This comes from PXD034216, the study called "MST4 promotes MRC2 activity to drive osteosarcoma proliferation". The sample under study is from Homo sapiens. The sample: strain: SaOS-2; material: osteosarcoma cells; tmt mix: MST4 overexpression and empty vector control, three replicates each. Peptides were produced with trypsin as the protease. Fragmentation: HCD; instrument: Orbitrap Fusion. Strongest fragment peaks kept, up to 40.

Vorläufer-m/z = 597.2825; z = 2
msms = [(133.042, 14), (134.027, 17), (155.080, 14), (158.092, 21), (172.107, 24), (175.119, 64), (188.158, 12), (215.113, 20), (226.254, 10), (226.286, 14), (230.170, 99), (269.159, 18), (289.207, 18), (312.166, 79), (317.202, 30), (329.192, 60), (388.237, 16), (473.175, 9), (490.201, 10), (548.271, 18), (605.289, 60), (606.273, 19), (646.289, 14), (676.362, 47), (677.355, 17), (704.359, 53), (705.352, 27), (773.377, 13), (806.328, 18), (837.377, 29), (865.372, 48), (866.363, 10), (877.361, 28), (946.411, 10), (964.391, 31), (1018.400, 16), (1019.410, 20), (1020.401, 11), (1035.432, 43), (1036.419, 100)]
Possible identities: no reliable match
Neutral mass: 1192.550 Da